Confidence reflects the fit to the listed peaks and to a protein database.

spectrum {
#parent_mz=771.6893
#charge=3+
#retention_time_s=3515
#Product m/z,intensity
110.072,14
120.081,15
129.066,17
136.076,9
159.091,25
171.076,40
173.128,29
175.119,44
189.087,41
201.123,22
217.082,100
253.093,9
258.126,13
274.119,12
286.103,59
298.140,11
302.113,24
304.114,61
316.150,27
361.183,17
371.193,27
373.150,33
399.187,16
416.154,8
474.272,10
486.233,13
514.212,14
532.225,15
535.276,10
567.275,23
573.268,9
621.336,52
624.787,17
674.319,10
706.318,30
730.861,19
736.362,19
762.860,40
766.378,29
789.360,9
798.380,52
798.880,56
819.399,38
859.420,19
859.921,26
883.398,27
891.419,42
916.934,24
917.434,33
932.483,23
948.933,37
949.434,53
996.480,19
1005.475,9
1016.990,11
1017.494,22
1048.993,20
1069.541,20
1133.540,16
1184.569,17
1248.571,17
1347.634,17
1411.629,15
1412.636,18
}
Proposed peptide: TDSLDWALYDHLM[+15.9949]DFLADR
Estimated confidence: 0.99
Modifications: oxidation on M13; Intensity explained: 94%; Protein: Complement component 1 Q subcomponent-binding protein, mitochondrial (C1QBP, Q07021); Taxon: Homo sapiens; Precursor neutral mass: 2312.046 Da
Fragment ions:
217.082 → b2
304.114 → b3
286.103 → b3-H2O
798.880 → y13++ isotope
949.434 → y15++ isotope
621.336 → y5
798.380 → y13++
175.119 → y1
891.419 → y14++
189.087 → a2
762.860 → y12++
819.399 → y7-CH4SO
948.933 → y15++
373.150 → int(DWA)
917.434 → y15-CH4SO++ isotope
706.318 → y11++
173.128 → int(SL-CO)
766.378 → y13-CH4SO++
883.398 → y7
316.150 → int(DSL)
859.921 → y14-CH4SO++ isotope
159.091 → W immonium
916.934 → y15-CH4SO++
302.113 → int(DW)
567.275 → y9++
932.483 → y8-CH4SO
1017.494 → y17-CH4SO++ isotope
201.123 → int(SL)
1048.993 → y17++
1069.541 → y9-CH4SO
736.362 → y6
859.420 → y14-CH4SO++
996.480 → y8
730.861 → y12-CH4SO++
1412.636 → b12-H2O
1184.569 → y10-CH4SO
1248.571 → y10
1347.634 → y11-CH4SO
361.183 → y3
624.787 → y10++
1133.540 → y9
399.187 → b4-H2O
532.225 → b5
1411.629 → y11
120.081 → F immonium
110.072 → H immonium
514.212 → b5-H2O
486.233 → int(LDWA)
258.126 → int(WA)
274.119 → int(DW-CO)
298.140 → int(DSL-H2O)
1016.990 → y17-CH4SO++
474.272 → y4
674.319 → y11-CH4SO++
535.276 → y9-CH4SO++
1005.475 → y16++
253.093 → int(DH)
136.076 → Y immonium
416.154 → int(YDH)

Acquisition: Sample from Homo sapiens. The peptide ions were fragmented by HCD.